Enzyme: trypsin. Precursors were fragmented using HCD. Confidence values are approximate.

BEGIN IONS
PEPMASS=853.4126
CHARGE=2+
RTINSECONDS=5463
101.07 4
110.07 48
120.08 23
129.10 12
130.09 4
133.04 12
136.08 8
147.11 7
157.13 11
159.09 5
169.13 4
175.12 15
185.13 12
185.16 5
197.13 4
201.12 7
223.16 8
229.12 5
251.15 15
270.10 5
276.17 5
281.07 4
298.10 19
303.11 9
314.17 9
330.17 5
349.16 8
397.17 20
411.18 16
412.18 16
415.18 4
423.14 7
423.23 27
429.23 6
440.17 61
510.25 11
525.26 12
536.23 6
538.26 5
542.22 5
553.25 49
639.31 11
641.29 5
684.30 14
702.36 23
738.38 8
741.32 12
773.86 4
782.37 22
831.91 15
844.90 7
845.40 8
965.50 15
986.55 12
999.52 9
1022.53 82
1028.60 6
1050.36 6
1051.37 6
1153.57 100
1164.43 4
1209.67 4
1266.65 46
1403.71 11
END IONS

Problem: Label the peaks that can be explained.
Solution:
175.12 y1 +R
276.17 y2 +T
423.23 y3 +F
538.26 y4 +D
639.31 y5 +T
738.38 y6 +V
965.50 y8 +IN
1022.53 y9 +G
1153.57 y10 +M
1266.65 y11 +L
1403.71 y12 +H
702.36 y12^2+
782.37 y13^2+ +C[+57.0215]
303.11 b2 +[+43.0058]-VC[+57.0215]
440.17 b3 +H
553.25 b4 +L
684.30 b5 +M
741.32 b6 +G
773.86 y13-NH3^2+
525.26 b9-H2O^2+
412.18 a3
844.90 precursor-NH3^2+
201.12 VT internal
223.16 HL-CO internal
251.15 HL internal
270.10 C[+57.0215]H-CO internal
298.10 C[+57.0215]H internal
411.18 C[+57.0215]HL internal
542.22 C[+57.0215]HLM internal
110.07 imm H
120.08 imm F
133.04 imm C(cam)
845.40 precursor-NH3^2+ M+1

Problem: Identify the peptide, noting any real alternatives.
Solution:
#1 [+43.0058]-VC[+57.0215]HLMGINVTDFTR [high]

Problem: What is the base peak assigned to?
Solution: The signal at m/z 1153.57 corresponds to y10, namely the last 10 residues (MGINVTDFTR), charge 1+.

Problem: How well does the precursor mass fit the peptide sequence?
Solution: theoretical_mz=853.4111; error=+1.8 ppm.

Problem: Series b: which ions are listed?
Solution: b2, b3, b4, b5 and b6.

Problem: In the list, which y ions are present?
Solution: y1, y2, y3, y4, y5, y6, y8, y9, y10, y11, y12 and y13.